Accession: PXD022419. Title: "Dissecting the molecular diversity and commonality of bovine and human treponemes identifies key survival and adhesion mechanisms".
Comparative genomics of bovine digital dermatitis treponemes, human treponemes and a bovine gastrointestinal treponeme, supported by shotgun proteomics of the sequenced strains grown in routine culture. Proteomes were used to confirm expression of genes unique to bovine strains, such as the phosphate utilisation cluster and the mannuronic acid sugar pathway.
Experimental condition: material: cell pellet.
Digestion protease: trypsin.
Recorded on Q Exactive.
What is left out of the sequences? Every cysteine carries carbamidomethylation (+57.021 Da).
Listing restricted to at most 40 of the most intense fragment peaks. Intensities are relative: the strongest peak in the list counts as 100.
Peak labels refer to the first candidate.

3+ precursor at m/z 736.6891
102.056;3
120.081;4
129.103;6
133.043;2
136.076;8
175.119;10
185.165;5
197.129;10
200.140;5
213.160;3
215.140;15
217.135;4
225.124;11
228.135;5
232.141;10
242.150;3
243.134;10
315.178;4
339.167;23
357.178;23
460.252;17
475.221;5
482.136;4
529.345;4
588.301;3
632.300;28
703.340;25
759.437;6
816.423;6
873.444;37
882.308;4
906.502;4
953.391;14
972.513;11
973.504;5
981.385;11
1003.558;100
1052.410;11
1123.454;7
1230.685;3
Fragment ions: 175.119: y1 +R; 232.141: y2 +G; 460.252: y4 +VE; 632.300: y6 +GD; 703.340: y7 +A; 816.423: y8 +L; 873.444: y9 +G; 972.513: y10 +V; 482.136: b4; 882.308: b8; 981.385: b9 +V; 1123.454: b11 +AA; 953.391: a9; 228.135: GVA internal; 242.150: VAA internal; 102.056: immonium E; 133.043: immonium C(cam)
Interpretation: SSCM(+15.99)PVM(+15.99)GVAAIVGLAGDVEGR
ID confidence: 99%
Also possible: none
PTMs: oxidation on M4 and oxidation on M7
Calculated mass: 2207.0385 Da
Error: +3.2 ppm
Matched intensity: 42%
Cleavages seen: 12 of 21
Protein match: Chemotaxis protein CheX (cheX, A0A0B7GUY3)
Neutral mass: 2207.045 Da
Residues the ladder does not order: S1-M4, P5-G8, G17-D18, V19-E20
Apparently also in the isolation window: ELNIPFTEIIQR/2 at m/z 736.91, with 243.134: b2; 357.178: b3; 529.345: y4; 759.437: y6; 906.502: y7; 1003.558: y8; 1230.685: y10